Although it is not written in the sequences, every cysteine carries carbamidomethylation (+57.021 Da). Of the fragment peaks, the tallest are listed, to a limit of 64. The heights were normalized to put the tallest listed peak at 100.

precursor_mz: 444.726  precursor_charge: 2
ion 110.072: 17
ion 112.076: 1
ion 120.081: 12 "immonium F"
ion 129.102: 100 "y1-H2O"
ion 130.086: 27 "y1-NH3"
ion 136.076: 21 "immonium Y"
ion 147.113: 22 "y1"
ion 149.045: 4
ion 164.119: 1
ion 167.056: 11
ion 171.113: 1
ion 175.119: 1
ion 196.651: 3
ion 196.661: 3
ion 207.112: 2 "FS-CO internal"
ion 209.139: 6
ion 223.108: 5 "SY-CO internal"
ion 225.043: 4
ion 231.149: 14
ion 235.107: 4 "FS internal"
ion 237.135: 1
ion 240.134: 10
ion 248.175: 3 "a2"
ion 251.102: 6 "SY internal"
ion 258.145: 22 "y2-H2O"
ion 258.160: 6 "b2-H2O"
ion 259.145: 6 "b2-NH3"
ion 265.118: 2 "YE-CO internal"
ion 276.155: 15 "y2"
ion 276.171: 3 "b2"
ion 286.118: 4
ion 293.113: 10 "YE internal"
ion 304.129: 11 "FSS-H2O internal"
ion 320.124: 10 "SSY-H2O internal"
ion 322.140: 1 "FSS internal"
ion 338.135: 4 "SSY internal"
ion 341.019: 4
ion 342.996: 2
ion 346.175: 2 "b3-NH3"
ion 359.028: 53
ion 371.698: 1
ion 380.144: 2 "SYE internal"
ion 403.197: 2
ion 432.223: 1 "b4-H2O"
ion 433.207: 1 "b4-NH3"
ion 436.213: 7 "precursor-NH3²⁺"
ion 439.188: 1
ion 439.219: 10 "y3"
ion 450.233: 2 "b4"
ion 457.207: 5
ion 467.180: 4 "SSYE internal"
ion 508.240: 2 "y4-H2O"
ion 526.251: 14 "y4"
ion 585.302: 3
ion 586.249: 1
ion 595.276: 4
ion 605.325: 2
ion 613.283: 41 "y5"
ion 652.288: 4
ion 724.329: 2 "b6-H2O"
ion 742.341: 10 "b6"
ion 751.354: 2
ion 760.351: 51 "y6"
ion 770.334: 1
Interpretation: KFSSYEK
Reliability: firm, 99%
Mods: none
Elemental formula: C41H61N9O13
Intensity explained: 73%
Bonds covered: 6 of 6
From protein: Polymeric immunoglobulin receptor (PIGR, P01833)
Location: 487-493
Protein's organism: Homo sapiens
Specificity: one end was not made by the enzyme

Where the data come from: The sample derives from Homo sapiens. The sample: material: sputum. Protease for the digest: trypsin. Instrument | Q Exactive HF.